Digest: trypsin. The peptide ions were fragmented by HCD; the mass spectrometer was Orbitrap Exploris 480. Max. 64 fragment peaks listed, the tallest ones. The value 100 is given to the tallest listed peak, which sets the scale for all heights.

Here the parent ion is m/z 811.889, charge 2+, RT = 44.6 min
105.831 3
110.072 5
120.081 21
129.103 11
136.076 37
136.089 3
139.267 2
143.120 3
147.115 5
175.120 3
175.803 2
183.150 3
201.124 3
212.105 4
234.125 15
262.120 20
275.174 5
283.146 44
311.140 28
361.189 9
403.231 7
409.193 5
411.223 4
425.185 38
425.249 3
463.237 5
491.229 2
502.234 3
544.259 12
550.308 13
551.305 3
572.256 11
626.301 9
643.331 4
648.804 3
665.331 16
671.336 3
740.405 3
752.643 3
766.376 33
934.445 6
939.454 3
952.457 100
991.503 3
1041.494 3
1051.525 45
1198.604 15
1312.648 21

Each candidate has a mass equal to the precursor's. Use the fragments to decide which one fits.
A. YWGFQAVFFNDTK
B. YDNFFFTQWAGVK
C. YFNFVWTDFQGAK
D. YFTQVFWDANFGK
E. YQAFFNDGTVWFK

C: YFNFVWTDFQGAK. Looking at matched b and y ions, we get 1 for A, 1 for B, 13 for C, 3 for D and 1 for E.

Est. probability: 99%
Fragment matches:
| m/z | ion |
|---|---|
| 120.081 | imm(F) |
| 129.103 | y1-H2O |
| 136.076 | imm(Y) |
| 147.115 | y1 |
| 201.124 | y2-NH3 |
| 234.125 | int(FN-CO) |
| 262.120 | int(FN) |
| 275.174 | y3 |
| 283.146 | a2 |
| 311.140 | b2 |
| 361.189 | int(NFV) |
| 403.231 | y4 |
| 409.193 | int(FNF) |
| 425.185 | b3 |
| 502.234 | int(VWTD) |
| 544.259 | a4 |
| 550.308 | y5 |
| 572.256 | b4 |
| 643.331 | a5 |
| 665.331 | y6 |
| 671.336 | b5 |
| 766.376 | y7 |
| 934.445 | y8-H2O |
| 952.457 | y8 |
| 1051.525 | y9 |
| 1198.604 | y10 |
| 1312.648 | y11 |